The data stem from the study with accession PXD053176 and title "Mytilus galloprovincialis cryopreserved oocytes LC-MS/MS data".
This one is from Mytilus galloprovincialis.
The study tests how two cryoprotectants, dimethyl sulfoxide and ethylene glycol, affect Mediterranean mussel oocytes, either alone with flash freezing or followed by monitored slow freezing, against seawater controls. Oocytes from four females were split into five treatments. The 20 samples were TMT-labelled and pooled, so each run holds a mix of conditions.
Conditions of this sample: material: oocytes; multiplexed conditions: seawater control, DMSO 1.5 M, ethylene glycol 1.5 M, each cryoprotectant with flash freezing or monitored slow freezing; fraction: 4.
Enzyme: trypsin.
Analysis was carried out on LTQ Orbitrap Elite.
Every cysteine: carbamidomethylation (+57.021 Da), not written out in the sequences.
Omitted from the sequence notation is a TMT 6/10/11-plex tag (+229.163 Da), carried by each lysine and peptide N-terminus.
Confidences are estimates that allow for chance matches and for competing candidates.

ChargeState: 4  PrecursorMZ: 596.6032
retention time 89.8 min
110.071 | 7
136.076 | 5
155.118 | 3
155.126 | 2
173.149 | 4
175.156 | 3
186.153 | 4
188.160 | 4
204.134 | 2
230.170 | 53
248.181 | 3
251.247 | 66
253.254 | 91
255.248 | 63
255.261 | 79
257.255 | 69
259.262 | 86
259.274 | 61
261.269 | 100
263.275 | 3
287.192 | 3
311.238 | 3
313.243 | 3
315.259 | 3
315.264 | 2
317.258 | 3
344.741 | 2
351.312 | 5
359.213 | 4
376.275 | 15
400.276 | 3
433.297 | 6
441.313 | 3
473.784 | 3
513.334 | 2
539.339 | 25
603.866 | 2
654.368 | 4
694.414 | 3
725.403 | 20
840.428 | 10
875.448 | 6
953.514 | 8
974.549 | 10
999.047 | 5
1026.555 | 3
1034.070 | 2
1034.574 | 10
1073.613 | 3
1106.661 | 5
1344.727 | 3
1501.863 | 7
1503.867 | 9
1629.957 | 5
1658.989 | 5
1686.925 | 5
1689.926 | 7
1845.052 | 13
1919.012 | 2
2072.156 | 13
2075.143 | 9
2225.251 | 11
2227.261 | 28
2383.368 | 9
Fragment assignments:
376.275  y1
539.339  y2
654.368  y3
725.403  y4
840.428  y5
953.514  y6
359.213  b1
974.549  b4
1073.613  b5
1658.989  b8
1845.052  b10
136.076  imm(Y)
230.170  whole tag
Suggested sequence: EKEEVKLDADYK
How sure: 90%
Other contenders: n/a
Theoretical neutral mass: 2382.3818 Da
Precursor error: +0.8 ppm
Taxon: Mytilus galloprovincialis